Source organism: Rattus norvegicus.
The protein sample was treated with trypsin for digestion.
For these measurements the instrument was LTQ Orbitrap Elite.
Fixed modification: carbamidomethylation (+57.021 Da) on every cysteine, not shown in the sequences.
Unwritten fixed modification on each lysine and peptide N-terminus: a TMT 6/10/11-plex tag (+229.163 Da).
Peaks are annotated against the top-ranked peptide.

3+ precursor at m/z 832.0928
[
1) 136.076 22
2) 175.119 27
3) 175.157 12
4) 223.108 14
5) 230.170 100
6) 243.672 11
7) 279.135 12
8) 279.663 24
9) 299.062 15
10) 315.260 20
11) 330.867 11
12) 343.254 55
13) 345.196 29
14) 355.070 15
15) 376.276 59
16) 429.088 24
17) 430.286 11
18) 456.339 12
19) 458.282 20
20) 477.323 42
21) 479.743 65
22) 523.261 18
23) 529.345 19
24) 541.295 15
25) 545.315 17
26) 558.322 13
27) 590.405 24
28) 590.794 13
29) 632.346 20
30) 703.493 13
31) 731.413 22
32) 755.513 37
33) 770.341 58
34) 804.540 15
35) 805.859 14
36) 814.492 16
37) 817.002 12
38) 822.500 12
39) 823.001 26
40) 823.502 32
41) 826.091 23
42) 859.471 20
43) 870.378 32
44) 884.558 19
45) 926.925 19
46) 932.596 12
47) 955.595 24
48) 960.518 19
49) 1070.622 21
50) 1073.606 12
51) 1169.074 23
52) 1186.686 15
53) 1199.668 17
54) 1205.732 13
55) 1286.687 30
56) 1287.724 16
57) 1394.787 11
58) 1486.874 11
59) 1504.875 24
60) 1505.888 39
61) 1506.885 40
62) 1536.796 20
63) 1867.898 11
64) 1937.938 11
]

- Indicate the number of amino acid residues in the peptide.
  It has 20 residues.

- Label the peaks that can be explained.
  Imm-Y (136.08); y1+ (175.12); tag ion (230.17); b3++ (279.66); b7++ (479.74); b8++ (523.26); y4+ (529.35); b3-NH3+ (541.30); b3+ (558.32); y6+ (755.51); b12++ (770.34); b13++ (805.86); parent-H2O+++ (826.09); b14++ (870.38); y7+ (884.56); b15++ (926.93); y8+ (955.60); y9+ (1070.62); y10+ (1199.67); y11+ (1286.69); y13+ (1536.80)

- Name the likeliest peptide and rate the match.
    GRDPTSDSYSEDAELLLQIR - 99%